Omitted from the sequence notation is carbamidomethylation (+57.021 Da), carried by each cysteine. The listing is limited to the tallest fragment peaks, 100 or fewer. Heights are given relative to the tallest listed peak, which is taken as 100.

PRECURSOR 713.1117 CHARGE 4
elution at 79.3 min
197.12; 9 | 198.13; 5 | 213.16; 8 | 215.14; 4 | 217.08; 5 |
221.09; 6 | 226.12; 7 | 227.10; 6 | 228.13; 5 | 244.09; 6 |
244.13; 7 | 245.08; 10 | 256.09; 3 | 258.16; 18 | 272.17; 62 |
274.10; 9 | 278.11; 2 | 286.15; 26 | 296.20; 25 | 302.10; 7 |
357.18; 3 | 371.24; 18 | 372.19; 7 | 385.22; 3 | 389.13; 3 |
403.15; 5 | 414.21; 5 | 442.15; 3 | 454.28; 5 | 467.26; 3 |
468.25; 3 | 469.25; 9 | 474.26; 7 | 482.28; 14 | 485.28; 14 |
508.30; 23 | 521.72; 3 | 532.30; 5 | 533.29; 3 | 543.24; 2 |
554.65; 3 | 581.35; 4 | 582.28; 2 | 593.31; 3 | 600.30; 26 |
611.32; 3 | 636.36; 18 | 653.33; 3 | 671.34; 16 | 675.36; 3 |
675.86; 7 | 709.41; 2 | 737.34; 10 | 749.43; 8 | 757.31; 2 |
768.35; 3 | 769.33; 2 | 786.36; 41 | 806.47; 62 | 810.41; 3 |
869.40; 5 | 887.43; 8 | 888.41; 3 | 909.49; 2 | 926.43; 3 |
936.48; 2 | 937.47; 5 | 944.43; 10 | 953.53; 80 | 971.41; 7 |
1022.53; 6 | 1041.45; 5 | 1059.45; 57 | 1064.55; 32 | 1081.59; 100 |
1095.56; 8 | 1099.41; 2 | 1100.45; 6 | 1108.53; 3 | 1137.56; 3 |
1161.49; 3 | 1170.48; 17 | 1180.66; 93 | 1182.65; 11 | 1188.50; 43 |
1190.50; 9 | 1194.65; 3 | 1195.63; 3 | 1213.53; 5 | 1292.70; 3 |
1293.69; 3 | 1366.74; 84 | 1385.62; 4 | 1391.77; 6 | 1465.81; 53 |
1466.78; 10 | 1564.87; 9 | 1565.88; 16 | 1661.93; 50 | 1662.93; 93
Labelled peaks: 272.17 (y2), 371.24 (y3), 508.30 (y4), 636.36 (y5), 806.47 (y7), 953.53 (y8), 1081.59 (y9), 1180.66 (y10), 1366.74 (y11), 1465.81 (y12), 1564.87 (y13), 1661.93 (y14), 554.65 (y14+++), 244.13 (b2), 372.19 (b3), 485.28 (b4), 600.30 (b5), 671.34 (b6), 786.36 (b7), 944.43 (b9), 1059.45 (b10), 1188.50 (b11), 675.36 (y11-NH3++), 226.12 (b2-H2O), 227.10 (b2-NH3), 467.26 (b4-H2O), 468.25 (b4-NH3), 582.28 (b5-H2O), 653.33 (b6-H2O), 768.35 (b7-H2O), 769.33 (b7-NH3), 869.40 (b8-H2O), 926.43 (b9-H2O), 1041.45 (b10-H2O), 521.72 (b10-NH3++), 217.08 (internal-DT), 228.13 (internal-VQ), 244.09 (internal-DQ), 245.08 (internal-DE), 256.09 (internal-DTG-H2O), 258.16 (internal-VW-CO), 274.10 (internal-DTG), 286.15 (internal-VW), 296.20 (internal-PVV), 302.10 (internal-DAD), 357.18 (internal-DQL), 385.22 (internal-VVW), 389.13 (internal-DTGD), 403.15 (internal-DADT), 414.21 (internal-WVQ), 482.28 (internal-PVVW), 581.35 (internal-PVVWV), 709.41 (internal-PVVWVQ), 1565.88 (y13 isotope), 1662.93 (y14 isotope)
Rank 1: KDQLDADTGDEPVVWVQFGLQHVPR
Probability correct: 99%
Alternatives: nothing close
PTMs: none
Calculated mass: 2848.4144 Da
Precursor error: +1.2 ppm
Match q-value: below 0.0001
From protein: Amine oxidase (SMACR_08598, A0A8S8ZVK4)
Order not fixed by the main ion series: K1-D2, T8-G9, G19-L20, P24-R25

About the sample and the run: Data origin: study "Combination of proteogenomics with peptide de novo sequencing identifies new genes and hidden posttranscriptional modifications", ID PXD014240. Sample origin: Sordaria macrospora. Sample conditions: strain: R19027 (wild type); genotype: wild type; genome: PRJNA391581; material: mycelium; time: 7 days; medium: BMM liquid medium; method: trypsin digestion, pH 8. The proteins underwent trypsin digestion.